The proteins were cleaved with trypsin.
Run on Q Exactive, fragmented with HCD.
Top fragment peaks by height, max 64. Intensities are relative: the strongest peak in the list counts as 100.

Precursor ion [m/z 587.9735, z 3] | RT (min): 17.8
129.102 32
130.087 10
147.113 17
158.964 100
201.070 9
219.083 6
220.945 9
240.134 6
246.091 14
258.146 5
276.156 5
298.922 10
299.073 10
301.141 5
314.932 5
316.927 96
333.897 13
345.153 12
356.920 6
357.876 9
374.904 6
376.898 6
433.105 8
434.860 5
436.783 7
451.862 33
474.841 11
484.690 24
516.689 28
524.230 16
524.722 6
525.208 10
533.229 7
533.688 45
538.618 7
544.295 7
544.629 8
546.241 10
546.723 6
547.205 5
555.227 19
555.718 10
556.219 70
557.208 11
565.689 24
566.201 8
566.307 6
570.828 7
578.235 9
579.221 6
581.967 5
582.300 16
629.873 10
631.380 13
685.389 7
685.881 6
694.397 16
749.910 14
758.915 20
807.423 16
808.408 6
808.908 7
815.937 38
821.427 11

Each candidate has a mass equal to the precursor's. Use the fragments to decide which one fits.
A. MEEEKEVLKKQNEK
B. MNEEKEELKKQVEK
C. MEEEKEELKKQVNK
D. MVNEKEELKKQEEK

The peptide is MNEEKEELKKQVEK (B). The counts of b and y ions that match are 4 for A, 10 for B, 3 for C and 5 for D.

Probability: 99%
Peaks accounted for:
y13(2+)	815.94
y1-18	129.10
y12(2+)	758.92
y1	147.11
p-17(3+)	582.30
y13-17(2+)	807.42
y11(2+)	694.40
y12-18(2+)	749.91
b2	246.09
y5	631.38
y10(2+)	629.87
y1-17	130.09
y13(3+)+i	544.63
y11-18(2+)	685.39
y7(2+)	436.78
y13(3+)	544.30
b13(2+)+i	808.91
b13(2+)	808.41
y11-17(2+)	685.88
y2	276.16
p-18(3+)	581.97
y2-18	258.15